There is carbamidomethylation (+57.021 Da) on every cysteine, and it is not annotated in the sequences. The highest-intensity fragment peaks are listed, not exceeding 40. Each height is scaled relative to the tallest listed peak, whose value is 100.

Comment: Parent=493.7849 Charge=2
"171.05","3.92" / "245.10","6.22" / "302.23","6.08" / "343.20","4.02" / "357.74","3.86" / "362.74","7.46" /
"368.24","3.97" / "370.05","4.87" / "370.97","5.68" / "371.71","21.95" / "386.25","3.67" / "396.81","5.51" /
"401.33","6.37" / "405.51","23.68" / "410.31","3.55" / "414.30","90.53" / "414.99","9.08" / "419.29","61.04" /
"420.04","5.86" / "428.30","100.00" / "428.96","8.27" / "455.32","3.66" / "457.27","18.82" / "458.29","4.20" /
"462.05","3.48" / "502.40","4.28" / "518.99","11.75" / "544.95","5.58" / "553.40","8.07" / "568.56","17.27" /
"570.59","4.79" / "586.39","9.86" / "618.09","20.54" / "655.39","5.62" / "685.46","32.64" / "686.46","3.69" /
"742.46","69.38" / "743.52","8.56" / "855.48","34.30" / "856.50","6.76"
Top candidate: DGRGVTVGIL
Certainty: very strong
Runners-up: none
Molecular formula: C42H75N13O14; Precursor error: -0.4 ppm; Matched intensity: 51%; Taxon: Schizosaccharomyces pombe; Residues the ladder does not order: D1-G4
Explained peaks:
245.10	y2
302.23	y3
368.24	b4-H2O
371.71	b8^2+
386.25	b4
401.33	y4
428.30	b9^2+
457.27	a5
502.40	y5
586.39	b6
685.46	b7
686.46	b7 iso1
742.46	b8
743.52	b8 iso1
855.48	b9
856.50	b9 iso1

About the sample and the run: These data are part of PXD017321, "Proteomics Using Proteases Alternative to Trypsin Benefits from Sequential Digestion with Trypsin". Organism of origin: Schizosaccharomyces pombe OY26. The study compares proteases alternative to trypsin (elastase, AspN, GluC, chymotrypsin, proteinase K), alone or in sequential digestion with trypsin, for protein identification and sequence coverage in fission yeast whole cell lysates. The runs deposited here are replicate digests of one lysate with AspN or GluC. The digest was prepared with Asp-N. Data were collected with CID fragmentation on LTQ Orbitrap Elite. Fragment tolerance: 0.5 m/z.